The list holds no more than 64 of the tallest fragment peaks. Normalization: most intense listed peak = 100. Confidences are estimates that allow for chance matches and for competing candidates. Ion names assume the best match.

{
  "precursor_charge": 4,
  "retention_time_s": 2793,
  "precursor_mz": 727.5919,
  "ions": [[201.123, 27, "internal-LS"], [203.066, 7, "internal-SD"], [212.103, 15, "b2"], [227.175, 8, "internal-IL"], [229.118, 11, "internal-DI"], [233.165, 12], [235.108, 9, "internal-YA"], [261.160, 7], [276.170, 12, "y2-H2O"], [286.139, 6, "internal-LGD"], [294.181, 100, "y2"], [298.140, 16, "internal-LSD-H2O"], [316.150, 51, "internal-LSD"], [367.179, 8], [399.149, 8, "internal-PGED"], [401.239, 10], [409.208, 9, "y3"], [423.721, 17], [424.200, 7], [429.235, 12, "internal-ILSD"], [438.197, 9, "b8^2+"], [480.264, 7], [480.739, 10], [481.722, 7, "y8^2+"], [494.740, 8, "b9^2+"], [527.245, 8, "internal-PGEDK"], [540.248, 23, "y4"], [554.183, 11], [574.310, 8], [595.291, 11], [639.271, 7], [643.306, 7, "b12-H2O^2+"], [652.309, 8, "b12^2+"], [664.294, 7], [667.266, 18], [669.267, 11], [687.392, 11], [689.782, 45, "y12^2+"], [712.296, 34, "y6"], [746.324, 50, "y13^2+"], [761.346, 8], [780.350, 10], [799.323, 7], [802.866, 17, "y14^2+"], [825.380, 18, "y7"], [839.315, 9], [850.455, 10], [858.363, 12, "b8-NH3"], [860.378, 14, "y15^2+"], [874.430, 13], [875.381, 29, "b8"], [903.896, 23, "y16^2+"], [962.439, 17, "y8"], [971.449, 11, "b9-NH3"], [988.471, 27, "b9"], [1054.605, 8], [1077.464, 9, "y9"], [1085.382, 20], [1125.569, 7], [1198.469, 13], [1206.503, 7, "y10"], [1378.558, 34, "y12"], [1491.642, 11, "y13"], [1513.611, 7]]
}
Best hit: NPGEDKYAILSDILGDEDHLGDMDFK (0.99)
PTMs: none; Chemical formula: C126H191N31O46S; Calculated monoisotopic mass: 2906.3280 Da; Precursor mass error: +3.6 ppm; Cleavages seen: 16 of 25; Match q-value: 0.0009; Precursor neutral mass: 2906.338 Da

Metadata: Protein digestion was performed with trypsin. MS/MS on Q Exactive, fragmentation by HCD.